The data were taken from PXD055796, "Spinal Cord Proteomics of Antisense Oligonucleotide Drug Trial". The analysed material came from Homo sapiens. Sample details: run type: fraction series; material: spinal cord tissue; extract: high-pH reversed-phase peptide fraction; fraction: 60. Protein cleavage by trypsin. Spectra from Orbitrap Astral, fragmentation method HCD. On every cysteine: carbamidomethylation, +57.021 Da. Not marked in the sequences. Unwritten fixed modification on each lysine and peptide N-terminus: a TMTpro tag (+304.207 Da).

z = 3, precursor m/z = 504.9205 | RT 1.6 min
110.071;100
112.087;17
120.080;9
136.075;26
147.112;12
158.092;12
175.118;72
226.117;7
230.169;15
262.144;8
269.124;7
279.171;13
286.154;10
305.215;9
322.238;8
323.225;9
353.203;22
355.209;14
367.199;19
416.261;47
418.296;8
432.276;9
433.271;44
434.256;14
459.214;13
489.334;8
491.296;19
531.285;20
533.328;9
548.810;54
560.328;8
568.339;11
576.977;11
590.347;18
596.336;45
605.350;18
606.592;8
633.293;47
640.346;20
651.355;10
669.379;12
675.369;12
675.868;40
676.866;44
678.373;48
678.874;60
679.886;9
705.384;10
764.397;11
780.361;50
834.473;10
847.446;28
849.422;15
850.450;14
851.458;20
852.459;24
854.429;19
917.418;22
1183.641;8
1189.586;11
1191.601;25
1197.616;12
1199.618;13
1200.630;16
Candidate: QYHFESNQR
Chance of being right: 0.99
Could also be: none
Calculated monoisotopic mass: 1511.7442 Da
Error: -3.0 ppm
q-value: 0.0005
Protein: Peroxisomal biogenesis factor 3 (PEX3, P56589)
Protein positions: 55-63
Neutral mass: 1511.740 Da
Ions assigned: 110.07 (H immonium) | 175.12 (y1) | 780.36 (y6) | 633.29 (y5) | 596.34 (b2) | 433.27 (b1) | 136.08 (Y immonium) | 917.42 (y7) | 367.20 (b3^2) | 112.09 (R-NH3 immonium) | 459.21 (y7^2) | 158.09 (y1-NH3) | 568.34 (a2) | 286.15 (y2-NH3) | 305.22 (intact tag) | 120.08 (F immonium)